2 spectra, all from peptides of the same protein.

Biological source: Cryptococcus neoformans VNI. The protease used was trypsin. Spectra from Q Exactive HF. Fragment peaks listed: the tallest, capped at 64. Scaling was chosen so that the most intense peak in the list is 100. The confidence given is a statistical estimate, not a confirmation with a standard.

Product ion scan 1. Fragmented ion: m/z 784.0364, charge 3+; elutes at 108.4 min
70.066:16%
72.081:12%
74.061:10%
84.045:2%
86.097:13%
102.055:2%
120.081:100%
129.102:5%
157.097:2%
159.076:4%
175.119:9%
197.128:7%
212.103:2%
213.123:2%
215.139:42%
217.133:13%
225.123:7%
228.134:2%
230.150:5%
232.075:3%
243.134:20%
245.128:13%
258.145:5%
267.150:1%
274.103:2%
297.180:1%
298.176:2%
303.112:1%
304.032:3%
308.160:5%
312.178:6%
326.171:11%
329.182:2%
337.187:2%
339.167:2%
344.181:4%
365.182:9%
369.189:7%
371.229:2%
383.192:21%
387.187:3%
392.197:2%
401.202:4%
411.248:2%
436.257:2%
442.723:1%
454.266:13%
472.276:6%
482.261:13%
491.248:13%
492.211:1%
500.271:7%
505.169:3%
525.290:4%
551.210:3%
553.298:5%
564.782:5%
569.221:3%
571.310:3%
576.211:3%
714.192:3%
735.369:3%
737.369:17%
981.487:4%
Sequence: ELTGVAC[Carbamidomethyl]ASDAFFPFPDNVHR
Est. probability: 0.99
Also possible: -
Labelled peaks:
m/z 70.066: imm(P)
m/z 72.081: imm(V)
m/z 74.061: imm(T)
m/z 84.045: imm(E-H2O)
m/z 86.097: imm(L/I)
m/z 102.055: a1
m/z 120.081: imm(F)
m/z 129.102: int GV-CO
m/z 157.097: int GV
m/z 159.076: int TG
m/z 175.119: y1
m/z 215.139: a2
m/z 217.133: int FP-CO
m/z 225.123: b2-H2O
m/z 228.134: int GVA
m/z 232.075: int AC[Carbamidomethyl]
m/z 243.134: b2
m/z 245.128: int FP
m/z 258.145: int TGV
m/z 274.103: int ASD
m/z 303.112: int AC[Carbamidomethyl]A
m/z 312.178: y2
m/z 326.171: b3-H2O
m/z 329.182: int TGVA
m/z 344.181: b3
m/z 369.189: y6^2
m/z 371.229: int LTGV
m/z 383.192: b4-H2O
m/z 392.197: int FFP
m/z 401.202: b4
m/z 411.248: y3
m/z 442.723: y7^2
m/z 472.276: a5
m/z 482.261: b5-H2O
m/z 491.248: y8^2
m/z 500.271: b5
m/z 525.290: y4
m/z 553.298: b6-H2O
m/z 564.782: y9^2
m/z 571.310: b6
m/z 737.369: y6
m/z 981.487: y8

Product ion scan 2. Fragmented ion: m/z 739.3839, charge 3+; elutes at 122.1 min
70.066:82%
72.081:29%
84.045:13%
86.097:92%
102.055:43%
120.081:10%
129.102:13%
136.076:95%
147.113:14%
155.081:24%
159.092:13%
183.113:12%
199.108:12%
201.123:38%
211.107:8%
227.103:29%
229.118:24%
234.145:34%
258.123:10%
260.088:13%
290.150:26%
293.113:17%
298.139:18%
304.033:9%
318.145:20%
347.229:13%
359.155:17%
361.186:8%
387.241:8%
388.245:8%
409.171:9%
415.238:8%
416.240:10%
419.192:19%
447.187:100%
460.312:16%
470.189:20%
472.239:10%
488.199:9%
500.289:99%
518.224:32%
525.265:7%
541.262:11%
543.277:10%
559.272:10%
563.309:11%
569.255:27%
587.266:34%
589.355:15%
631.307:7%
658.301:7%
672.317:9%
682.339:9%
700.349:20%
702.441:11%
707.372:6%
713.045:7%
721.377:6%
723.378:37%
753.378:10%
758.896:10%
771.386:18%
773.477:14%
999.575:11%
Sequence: EVSDGVIAPGYEPEALEILSK
Est. probability: 0.99
Also possible: -
Labelled peaks:
m/z 70.066: imm(P)
m/z 72.081: imm(V)
m/z 84.045: imm(E-H2O)
m/z 86.097: imm(L/I)
m/z 102.055: a1
m/z 129.102: y1-H2O
m/z 136.076: imm(Y)
m/z 147.113: y1
m/z 155.081: int PG
m/z 199.108: int EP-CO
m/z 201.123: a2
m/z 211.107: b2-H2O
m/z 227.103: int EP
m/z 229.118: b2
m/z 234.145: y2
m/z 260.088: int SDG
m/z 293.113: int YE
m/z 298.139: b3-H2O
m/z 318.145: int PGY
m/z 347.229: y3
m/z 359.155: int VSDG
m/z 387.241: y7^2
m/z 447.187: int PGYE
m/z 460.312: y4
m/z 470.189: b5-H2O
m/z 488.199: b5
m/z 500.289: y9^2
m/z 559.272: a6
m/z 569.255: b6-H2O
m/z 587.266: b6
m/z 589.355: y5
m/z 682.339: b7-H2O
m/z 700.349: b7
m/z 702.441: y6
m/z 723.378: y13^2
m/z 753.378: b8-H2O
m/z 758.896: y14^2
m/z 771.386: b8
m/z 773.477: y7
m/z 999.575: y9

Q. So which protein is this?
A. Bifunctional purine biosynthesis protein ADE16 (ADE16, J9VJP1).

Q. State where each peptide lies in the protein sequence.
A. EVSDGVIAPGYEPEALEILSK (347-367), ELTGVACASDAFFPFPDNVHR (543-563).

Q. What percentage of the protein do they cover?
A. Of 605 residues, they cover 42 (7%).